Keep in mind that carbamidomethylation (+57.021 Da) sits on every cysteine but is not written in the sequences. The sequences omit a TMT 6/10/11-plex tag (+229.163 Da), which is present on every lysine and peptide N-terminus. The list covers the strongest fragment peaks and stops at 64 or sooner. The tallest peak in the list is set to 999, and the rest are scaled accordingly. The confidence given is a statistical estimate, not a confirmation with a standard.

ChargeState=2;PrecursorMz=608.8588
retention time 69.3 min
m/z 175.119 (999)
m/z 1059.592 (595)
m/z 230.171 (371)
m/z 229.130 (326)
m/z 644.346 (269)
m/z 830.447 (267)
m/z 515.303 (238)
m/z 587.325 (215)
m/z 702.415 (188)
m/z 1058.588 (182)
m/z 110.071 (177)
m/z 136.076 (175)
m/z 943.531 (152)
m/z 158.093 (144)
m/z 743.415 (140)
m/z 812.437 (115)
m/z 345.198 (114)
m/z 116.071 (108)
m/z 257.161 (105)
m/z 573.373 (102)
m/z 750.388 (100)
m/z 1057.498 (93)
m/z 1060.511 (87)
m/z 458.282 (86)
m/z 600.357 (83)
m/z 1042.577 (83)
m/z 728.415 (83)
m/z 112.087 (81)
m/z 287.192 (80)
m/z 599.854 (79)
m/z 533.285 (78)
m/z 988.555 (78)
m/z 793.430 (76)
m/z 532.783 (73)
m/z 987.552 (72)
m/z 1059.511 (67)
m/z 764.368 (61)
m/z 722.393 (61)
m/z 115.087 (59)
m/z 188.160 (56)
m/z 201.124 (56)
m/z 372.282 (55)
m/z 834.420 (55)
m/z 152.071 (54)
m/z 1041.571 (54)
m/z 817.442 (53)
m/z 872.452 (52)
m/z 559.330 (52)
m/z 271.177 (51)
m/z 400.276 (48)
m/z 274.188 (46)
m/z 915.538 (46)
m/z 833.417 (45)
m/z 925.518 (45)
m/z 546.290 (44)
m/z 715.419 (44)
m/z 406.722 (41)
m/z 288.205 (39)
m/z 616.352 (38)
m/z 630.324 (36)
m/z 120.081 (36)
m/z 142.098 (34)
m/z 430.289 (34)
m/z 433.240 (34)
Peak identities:
- 175.119: y1
- 274.188: y2
- 573.373: y5
- 702.415: y6
- 817.442: y7
- 287.192: b1
- 400.276: b2
- 515.303: b3
- 644.346: b4
- 743.415: b5
- 830.447: b6
- 943.531: b7
- 158.093: y1-NH3
- 257.161: y2-NH3
- 812.437: b6-H2O
- 925.518: b7-H2O
- 372.282: a2
- 616.352: a4
- 715.419: a5
- 915.538: a7
- 599.854: p-H2O^2+
- 201.124: int(SL)
- 112.087: Imm-R-NH3
- 230.171: tag ion
- 600.357: p-H2O^2+ iso1
Top hit: GLDEVSLVR, confident
Monoisotopic mass: 1215.7026 Da | Error: +0.4 ppm | Share of listed intensity explained: 51% | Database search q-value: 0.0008 | Protein match: Bicarbonate transport ATP-binding protein CmpC (cmpC, Q55107) | Position in protein: 307-315 | Neutral mass: 1215.703 Da | Termini: one end was not made by the enzyme | Residues the ladder does not order: none

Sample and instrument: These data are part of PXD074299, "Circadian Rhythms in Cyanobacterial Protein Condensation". Taxonomy: Synechococcus elongatus PCC 7942 = FACHB-805. Sample details: strain: PCC 7942; time: dawn; extract: soluble supernatant fraction. The peptides result from digestion with trypsin. Instrument: Orbitrap Fusion Lumos, HCD.